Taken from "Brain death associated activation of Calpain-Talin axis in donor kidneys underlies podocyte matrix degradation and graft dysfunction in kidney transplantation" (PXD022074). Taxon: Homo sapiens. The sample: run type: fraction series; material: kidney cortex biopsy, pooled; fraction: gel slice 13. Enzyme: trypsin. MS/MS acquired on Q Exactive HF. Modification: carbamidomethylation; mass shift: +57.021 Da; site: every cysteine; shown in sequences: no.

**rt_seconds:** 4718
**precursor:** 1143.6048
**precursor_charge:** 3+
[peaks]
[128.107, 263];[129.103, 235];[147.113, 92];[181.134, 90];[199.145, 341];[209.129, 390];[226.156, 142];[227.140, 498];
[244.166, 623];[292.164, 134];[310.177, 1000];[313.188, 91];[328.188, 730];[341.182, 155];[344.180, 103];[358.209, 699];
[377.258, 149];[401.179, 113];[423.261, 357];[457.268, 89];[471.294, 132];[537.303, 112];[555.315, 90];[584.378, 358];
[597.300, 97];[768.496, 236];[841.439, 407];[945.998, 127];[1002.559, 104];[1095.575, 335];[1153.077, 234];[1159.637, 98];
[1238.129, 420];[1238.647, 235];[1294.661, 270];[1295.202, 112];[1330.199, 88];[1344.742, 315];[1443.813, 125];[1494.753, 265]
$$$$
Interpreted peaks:
- 147.113: y1
- 244.166: y2
- 358.209: y3
- 471.294: y4
- 584.378: y5
- 768.496: y7
- 1159.637: y10
- 1344.742: y12
- 1443.813: y13
- 945.998: y17(2+)
- 1002.559: y18(2+)
- 1095.575: y20(2+)
- 1153.077: y21(2+)
- 1238.129: y23(2+)
- 1294.661: y24(2+)
- 1330.199: y25(2+)
- 1494.753: y29(2+)
- 227.140: b2
- 328.188: b3
- 555.315: b6
- 841.439: b9
- 129.103: y1-18
- 226.156: y2-18
- 341.182: y3-17
- 209.129: b2-18
- 310.177: b3-18
- 423.261: b4-18
- 537.303: b6-18
- 128.107: a1
- 199.145: a2
- 313.188: internal-QAL
Best hit: [Acetyl]-LATLGGSQALGLDGEIGNFEVGKEFDAILINPK, good
Elemental formula: C154H246N38O50; Theoretical neutral mass: 3427.7875 Da; Protein match: Guanine deaminase (GDA, Q9Y2T3); Protein's organism: Homo sapiens; Observed mass: 3427.793 Da